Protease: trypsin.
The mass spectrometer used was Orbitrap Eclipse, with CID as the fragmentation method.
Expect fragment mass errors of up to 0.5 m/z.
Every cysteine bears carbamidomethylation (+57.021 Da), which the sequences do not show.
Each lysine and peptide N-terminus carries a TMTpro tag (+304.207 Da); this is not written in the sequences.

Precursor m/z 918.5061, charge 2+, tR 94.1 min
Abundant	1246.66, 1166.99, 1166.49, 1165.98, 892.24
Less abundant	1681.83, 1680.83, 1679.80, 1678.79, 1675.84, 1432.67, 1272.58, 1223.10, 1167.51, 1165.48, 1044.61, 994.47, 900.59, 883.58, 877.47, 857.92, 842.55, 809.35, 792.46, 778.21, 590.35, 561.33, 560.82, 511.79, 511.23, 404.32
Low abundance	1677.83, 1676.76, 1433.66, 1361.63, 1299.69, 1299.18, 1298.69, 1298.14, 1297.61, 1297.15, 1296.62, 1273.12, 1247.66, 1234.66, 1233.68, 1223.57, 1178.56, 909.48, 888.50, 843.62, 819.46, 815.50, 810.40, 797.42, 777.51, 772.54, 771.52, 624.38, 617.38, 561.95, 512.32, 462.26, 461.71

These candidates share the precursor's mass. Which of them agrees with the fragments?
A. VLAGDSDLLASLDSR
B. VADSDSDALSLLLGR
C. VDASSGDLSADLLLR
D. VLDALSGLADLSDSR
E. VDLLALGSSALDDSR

Candidate B. Count the b and y ions that match: 3 for A, 11 for B, 5 for C, 3 for D and 3 for E.

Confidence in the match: 99%
Peak assignments: 1246.66 y12, 1432.67 y14, 842.55 y8, 1044.61 y10, 590.35 b3, 994.47 b7, 792.46 b5, 404.32 b1, 1361.63 y13, 843.62 y8 M+1, 909.48 parent-H2O(2+), 771.52 y7, 1433.66 y14 M+1, 1178.56 b9